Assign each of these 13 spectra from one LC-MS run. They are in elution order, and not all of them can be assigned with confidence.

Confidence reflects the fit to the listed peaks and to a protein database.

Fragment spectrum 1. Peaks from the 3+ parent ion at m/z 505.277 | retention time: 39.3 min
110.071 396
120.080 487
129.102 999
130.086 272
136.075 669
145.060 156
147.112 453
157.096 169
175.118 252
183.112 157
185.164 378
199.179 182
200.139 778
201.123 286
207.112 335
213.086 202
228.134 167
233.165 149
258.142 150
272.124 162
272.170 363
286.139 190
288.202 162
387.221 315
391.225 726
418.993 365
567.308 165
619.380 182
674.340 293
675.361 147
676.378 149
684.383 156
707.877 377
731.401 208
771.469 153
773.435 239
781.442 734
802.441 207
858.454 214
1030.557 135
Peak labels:
* 129.102 = a2
* 130.086 = y1-NH3
* 147.112 = y1
* 157.096 = b2
* 228.134 = GAV internal
* 258.142 = y2-NH3
* 272.124 = b3
* 286.139 = GDI internal
* 674.340 = y7
* 675.361 = b14-H2O++
* 707.877 = y14++
* 802.441 = y8
* 1030.557 = y10
Proposed sequence: VGDIVDIKGN[Deamidated]GAVQK, leaning, 75%; VGDIVDIKGNGAVQ[Deamidated]K, doubtful, 10%
The fragments leave the site open.

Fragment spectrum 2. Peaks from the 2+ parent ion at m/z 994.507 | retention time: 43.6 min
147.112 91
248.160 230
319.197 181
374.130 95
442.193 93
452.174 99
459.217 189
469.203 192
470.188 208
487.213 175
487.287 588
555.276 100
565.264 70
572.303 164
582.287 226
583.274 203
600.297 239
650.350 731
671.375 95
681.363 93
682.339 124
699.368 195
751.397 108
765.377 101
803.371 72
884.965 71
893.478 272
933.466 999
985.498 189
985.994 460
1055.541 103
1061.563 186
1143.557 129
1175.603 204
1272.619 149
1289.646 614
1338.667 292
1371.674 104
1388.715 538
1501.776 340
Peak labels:
* 147.112 = y1
* 248.160 = y2
* 319.197 = y3
* 374.130 = b4
* 459.217 = a5
* 469.203 = b5-H2O
* 470.188 = b5-NH3
* 487.213 = b5
* 487.287 = y5
* 572.303 = a6
* 582.287 = b6-H2O
* 583.274 = b6-NH3
* 600.297 = b6
* 650.350 = y6
* 671.375 = a7
* 682.339 = b7-NH3
* 699.368 = b7
* 751.397 = y14++
* 765.377 = y7
* 884.965 = y17-NH3++
* 893.478 = y17++
* 933.466 = y9
* 985.498 = p-H2O++
* 985.994 = p-NH3++
* 1055.541 = b10
* 1061.563 = y10
* 1175.603 = y11
* 1272.619 = y12-NH3
* 1289.646 = y12
* 1338.667 = b13
* 1388.715 = y13
Proposed sequence: SN[Deamidated]GNLLVNNKPADYPAATK, confident, 98%
Mods: deamidation on N2
Calculated monoisotopic mass: 1987.0011 Da
Matched intensity: 88%
Residues whose order the peaks leave open: S1-N2, G3-N4, P11-A12, P15-A16

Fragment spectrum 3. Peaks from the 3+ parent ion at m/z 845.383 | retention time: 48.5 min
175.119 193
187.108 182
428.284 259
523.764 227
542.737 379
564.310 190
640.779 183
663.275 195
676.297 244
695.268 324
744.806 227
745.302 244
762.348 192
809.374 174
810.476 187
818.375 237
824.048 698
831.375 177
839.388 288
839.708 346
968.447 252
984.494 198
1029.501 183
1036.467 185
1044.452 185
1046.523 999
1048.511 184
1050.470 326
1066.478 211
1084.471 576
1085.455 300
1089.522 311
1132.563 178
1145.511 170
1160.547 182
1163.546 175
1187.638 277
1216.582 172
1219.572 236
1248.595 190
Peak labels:
* 187.108 = b2
* 523.764 = y10++
* 564.310 = y5
* 695.268 = b12++
* 744.806 = b13++
* 745.302 = b13++ isotope
* 824.048 = p-CH4SO+++
* 839.388 = p-H2O+++
* 839.708 = p-NH3+++
* 1029.501 = y10-NH3
* 1036.467 = y19++
* 1046.523 = y10
* 1050.470 = b9
Proposed sequence: SVEM[Oxidation]HHEALTEAVPGDNVGFNVK plus a calcium ion in place of two protons (+37.947 Da), site not determined, tentative, 40%

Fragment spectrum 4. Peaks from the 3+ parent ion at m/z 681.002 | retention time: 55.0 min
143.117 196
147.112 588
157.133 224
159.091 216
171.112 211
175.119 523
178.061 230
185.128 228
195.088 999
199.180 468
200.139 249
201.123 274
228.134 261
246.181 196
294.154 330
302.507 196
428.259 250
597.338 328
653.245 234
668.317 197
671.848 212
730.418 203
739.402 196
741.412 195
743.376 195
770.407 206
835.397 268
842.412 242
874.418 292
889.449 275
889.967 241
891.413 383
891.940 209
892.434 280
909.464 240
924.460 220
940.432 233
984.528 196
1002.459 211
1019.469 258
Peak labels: -
Proposed sequence: unknown

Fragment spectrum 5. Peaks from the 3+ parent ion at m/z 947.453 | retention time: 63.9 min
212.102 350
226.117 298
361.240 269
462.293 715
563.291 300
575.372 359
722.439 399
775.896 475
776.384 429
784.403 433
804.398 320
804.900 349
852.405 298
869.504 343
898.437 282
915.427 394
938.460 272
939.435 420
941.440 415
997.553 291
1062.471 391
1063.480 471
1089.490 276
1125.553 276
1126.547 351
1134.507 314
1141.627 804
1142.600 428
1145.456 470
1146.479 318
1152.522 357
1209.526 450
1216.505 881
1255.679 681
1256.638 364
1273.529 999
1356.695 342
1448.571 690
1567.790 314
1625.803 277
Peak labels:
* 212.102 = PN internal
* 226.117 = AGP internal
* 361.240 = y3
* 462.293 = y4
* 563.291 = b6
* 575.372 = y5
* 722.439 = y6
* 775.896 = y14-NH3++
* 784.403 = y14++
* 804.398 = y15-NH3++
* 804.900 = y15-NH3++ isotope
* 869.504 = y7
* 941.440 = p-H2O+++
* 997.553 = y8
* 1141.627 = y10
* 1145.456 = b11
* 1209.526 = b13-CH4SO
* 1216.505 = b12
* 1255.679 = y11
* 1273.529 = b13
* 1356.695 = y12
* 1567.790 = y14
Proposed sequence: HTGPGIM[Oxidation]SM[Dioxidation]ANAGPNTNGSQFFITTIK, fairly confident, 85%
Mods: oxidation on M7 and dioxidation on M9
Calculated monoisotopic mass: 2839.3269 Da
Matched intensity: 61%
Residues whose order the peaks leave open: H1-I6, M7-N11, P14-N15, G18-S19, T25-K27

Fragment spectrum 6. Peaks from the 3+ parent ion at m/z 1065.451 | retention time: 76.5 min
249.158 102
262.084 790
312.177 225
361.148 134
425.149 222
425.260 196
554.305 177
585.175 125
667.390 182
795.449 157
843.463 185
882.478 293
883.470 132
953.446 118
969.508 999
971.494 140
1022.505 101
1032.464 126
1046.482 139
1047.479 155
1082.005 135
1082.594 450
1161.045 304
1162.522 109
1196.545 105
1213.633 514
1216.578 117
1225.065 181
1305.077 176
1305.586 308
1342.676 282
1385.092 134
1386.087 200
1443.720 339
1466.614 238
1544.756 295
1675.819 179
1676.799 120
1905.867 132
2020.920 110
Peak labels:
* 262.084 = b2
* 312.177 = y2
* 361.148 = b3-CH4SO
* 425.149 = b3
* 425.260 = y3
* 554.305 = y4
* 585.175 = b4
* 667.390 = y5
* 795.449 = y6
* 882.478 = y7
* 953.446 = y16++
* 969.508 = y8
* 1046.482 = y18++
* 1082.005 = y19++
* 1082.594 = y9
* 1161.045 = y21++
* 1196.545 = y22++
* 1213.633 = y10
* 1225.065 = y23++
* 1305.077 = y24++
* 1305.586 = y24++ isotope
* 1342.676 = y11
* 1385.092 = y25++
* 1443.720 = y12
* 1466.614 = y26++
* 1544.756 = y13
* 1675.819 = y14
* 1905.867 = y16
* 2020.920 = y17
Proposed sequence: NM[Oxidation]YC[Carbamidomethyl]C[Carbamidomethyl]GAGTAADTEMTTEMISSQLELHR isolated at M+1, confident, 99%
Mods: oxidation on M2, carbamidomethylation on C4 and carbamidomethylation on C5
Calculated monoisotopic mass: 3192.3290 Da
Matched intensity: 84%
Residues whose order the peaks leave open: N1-M2, G8-T9, T13-E14, H27-R28

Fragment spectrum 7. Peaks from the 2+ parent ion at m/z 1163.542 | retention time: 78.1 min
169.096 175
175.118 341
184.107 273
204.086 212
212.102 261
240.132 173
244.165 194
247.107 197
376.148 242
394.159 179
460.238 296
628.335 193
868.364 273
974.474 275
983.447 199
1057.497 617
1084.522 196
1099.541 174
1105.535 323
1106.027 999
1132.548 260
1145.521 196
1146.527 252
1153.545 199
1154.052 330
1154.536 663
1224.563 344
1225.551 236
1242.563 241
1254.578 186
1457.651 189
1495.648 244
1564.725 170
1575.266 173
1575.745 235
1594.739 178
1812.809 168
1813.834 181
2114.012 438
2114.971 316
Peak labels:
* 184.107 = a2
* 212.102 = b2
* 974.474 = y9
* 1105.535 = y20++
* 1106.027 = y20++ isotope
* 1153.545 = p-H2O++
* 1154.052 = p-NH3++
* 1575.745 = y14-H2O
Proposed sequence: NPPGFAFVEFEDARDAEDAVK isolated at M+2, doubtful, 35%; N[Deamidated]PPGFAFVEFEDARDAEDAVK isolated at M+1, doubtful, 10%
Either deamidation, or the instrument picked a heavier isotope.

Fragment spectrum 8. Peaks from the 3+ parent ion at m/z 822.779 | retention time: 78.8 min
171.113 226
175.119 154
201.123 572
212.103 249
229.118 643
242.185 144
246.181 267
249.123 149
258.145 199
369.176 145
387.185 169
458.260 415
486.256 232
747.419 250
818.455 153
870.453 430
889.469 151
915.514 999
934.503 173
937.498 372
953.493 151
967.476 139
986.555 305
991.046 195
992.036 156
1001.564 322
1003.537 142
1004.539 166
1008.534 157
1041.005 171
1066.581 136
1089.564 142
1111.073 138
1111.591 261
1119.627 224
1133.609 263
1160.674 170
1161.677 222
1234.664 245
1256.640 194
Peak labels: -
Proposed sequence: not identified

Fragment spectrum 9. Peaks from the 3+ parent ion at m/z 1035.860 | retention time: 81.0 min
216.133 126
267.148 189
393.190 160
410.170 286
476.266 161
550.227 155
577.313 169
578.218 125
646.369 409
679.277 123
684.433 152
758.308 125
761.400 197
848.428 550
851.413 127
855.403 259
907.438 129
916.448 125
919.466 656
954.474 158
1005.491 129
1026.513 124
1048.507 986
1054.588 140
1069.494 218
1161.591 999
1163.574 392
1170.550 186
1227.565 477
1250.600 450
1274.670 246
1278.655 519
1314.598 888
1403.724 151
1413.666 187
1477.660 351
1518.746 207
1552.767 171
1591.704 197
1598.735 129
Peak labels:
* 216.133 = SK internal
* 476.266 = y4
* 646.369 = y6
* 684.433 = b6
* 761.400 = y7
* 848.428 = y8
* 907.438 = b16-NH3++
* 919.466 = y9
* 1048.507 = y10
* 1054.588 = b9
* 1161.591 = y11
* 1163.574 = b21-H2O++
* 1274.670 = y12
* 1403.724 = y13
* 1518.746 = y14
Proposed sequence: IISKIENQQGM[Oxidation]TNLDEIIEASDGIMVAR isolated at M+1, leaning, 80%; IISKIENQQGM[Oxidation]TN[Deamidated]LDEIIEASDGIMVAR, doubtful, 5%
Either deamidation, or the instrument picked a heavier isotope.

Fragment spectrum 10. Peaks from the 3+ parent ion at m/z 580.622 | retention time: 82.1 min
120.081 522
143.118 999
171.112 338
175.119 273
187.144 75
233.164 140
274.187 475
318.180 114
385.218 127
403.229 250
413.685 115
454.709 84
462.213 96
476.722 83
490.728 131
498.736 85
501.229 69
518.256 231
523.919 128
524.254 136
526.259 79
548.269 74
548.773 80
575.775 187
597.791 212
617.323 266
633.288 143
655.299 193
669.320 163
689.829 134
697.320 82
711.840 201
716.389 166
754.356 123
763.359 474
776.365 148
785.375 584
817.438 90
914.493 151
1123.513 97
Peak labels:
* 120.081 = immonium F
* 143.118 = a2
* 171.112 = b2
* 175.119 = y1
* 274.187 = y2
* 318.180 = b3
* 385.218 = y3-H2O
* 403.229 = y3
* 501.229 = y4-NH3
* 518.256 = y4
* 523.919 = y13+++
* 524.254 = y13+++ isotope
* 617.323 = y5
* 655.299 = y11++
* 697.320 = b6
* 711.840 = y12++
* 716.389 = y6
* 776.365 = y13-H2O++
* 785.375 = y13++
* 817.438 = y7
* 914.493 = y8
Proposed sequence: AVFIDLEPTVVDEVR with a calcium ion in place of two protons (+37.947 Da) (unlocalised), fairly confident, 90%

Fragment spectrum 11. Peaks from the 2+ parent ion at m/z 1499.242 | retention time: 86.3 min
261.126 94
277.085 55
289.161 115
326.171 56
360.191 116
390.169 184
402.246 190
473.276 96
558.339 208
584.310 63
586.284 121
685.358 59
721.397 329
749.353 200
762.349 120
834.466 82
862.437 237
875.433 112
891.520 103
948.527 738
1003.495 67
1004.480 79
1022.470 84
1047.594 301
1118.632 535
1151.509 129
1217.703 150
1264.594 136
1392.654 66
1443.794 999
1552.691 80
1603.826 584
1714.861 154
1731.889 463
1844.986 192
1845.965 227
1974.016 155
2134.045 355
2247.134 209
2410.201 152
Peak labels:
* 261.126 = b2
* 277.085 = M[Oxidation]E internal
* 289.161 = y2
* 326.171 = b3-CH4SO
* 360.191 = PVY internal
* 390.169 = b3
* 402.246 = y3
* 473.276 = PVYL internal
* 558.339 = y5
* 586.284 = b5
* 685.358 = b6-CH4SO
* 721.397 = y6
* 749.353 = b6
* 762.349 = PVYLC[Carbamidomethyl]E internal
* 862.437 = b7
* 948.527 = y9
* 1022.470 = b8
* 1047.594 = y10
* 1118.632 = y11
* 1151.509 = b9
* 1217.703 = y12
* 1264.594 = b10
* 1392.654 = b11
* 1443.794 = y14
* 1552.691 = b12
* 1603.826 = y15
* 1714.861 = y16-NH3
* 1731.889 = y16
* 1844.986 = y17
* 1974.016 = y18
* 2134.045 = y19
* 2247.134 = y20
* 2410.201 = y21
Proposed sequence: LM[Oxidation]EPVYLC[Carbamidomethyl]EIQC[Carbamidomethyl]PEVAVGGIYGVLNR isolated at M+2, confident, 99%
Mods: oxidation on M2, carbamidomethylation on C8 and carbamidomethylation on C12
Calculated monoisotopic mass: 2994.4653 Da
Matched intensity: 91%
Residues whose order the peaks leave open: L1-M2, P4-V5, P13-E14, G18-I20, G22-V23, N25-R26

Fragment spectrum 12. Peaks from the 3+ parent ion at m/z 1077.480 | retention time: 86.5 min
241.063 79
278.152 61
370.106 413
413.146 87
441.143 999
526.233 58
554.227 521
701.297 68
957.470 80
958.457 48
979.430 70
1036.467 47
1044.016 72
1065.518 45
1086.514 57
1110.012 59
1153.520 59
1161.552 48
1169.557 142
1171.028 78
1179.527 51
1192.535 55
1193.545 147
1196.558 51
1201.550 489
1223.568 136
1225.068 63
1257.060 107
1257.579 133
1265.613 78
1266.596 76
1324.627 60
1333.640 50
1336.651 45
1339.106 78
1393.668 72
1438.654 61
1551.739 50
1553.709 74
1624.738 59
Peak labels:
* 241.063 = b2
* 278.152 = y2
* 370.106 = b3
* 413.146 = a4
* 441.143 = b4
* 526.233 = a5
* 554.227 = b5
* 701.297 = b6
* 957.470 = y8
* 979.430 = y17++
* 1086.514 = y9
* 1192.535 = y21-H2O++
* 1201.550 = y21++
* 1223.568 = y10
* 1257.060 = y22-NH3++
* 1336.651 = y11
* 1339.106 = y23++
* 1393.668 = y12
* 1553.709 = y13
* 1624.738 = y14
Proposed sequence: C[Pyro-carbamidomethyl]PEALFQPSFLGM[Oxidation]EAC[Carbamidomethyl]GIHETTYNSIMK, leaning, 75%

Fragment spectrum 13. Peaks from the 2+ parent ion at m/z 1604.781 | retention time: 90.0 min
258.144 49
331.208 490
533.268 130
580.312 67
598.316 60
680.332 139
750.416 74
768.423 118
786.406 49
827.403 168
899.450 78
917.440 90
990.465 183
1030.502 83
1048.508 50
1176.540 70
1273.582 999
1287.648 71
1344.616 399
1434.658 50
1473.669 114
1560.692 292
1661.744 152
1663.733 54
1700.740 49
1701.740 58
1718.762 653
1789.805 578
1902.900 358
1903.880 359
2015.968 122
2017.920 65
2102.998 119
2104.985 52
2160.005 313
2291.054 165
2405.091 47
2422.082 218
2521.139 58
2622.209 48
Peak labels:
* 258.144 = b3
* 331.208 = y3
* 533.268 = y5
* 680.332 = y6
* 768.423 = b9-H2O
* 827.403 = y7
* 990.465 = y8
* 1030.502 = b11-H2O
* 1048.508 = b11
* 1176.540 = y10
* 1273.582 = y11
* 1287.648 = b14-H2O
* 1344.616 = y12
* 1473.669 = y13
* 1560.692 = y14
* 1661.744 = y15
* 1700.740 = y16-H2O
* 1701.740 = y16-NH3
* 1718.762 = y16
* 1789.805 = y17
* 1902.900 = y18
* 2015.968 = y19
* 2102.998 = y20
* 2160.005 = y21
* 2291.054 = y22
* 2405.091 = y23-NH3
* 2422.082 = y23
* 2521.139 = y24
* 2622.209 = y25
Proposed sequence: GLSIGASTVMMGSLLAGTSEAPGEYFFSDGVR isolated at M+1, confident, 99%
Mods: none
Calculated monoisotopic mass: 3206.5264 Da
Matched intensity: 86%
Residues whose order the peaks leave open: G1-S3, I4-S7, G23-E24, S28-D29, G30-R32

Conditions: The material is from Nasonia vitripennis. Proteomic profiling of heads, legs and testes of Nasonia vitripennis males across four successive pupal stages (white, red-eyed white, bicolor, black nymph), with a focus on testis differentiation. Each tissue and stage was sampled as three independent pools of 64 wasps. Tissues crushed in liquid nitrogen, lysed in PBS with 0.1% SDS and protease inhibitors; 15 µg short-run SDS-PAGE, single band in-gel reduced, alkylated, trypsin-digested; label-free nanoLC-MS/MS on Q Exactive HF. Digestion: trypsin. The spectra were recorded on Q Exactive HF.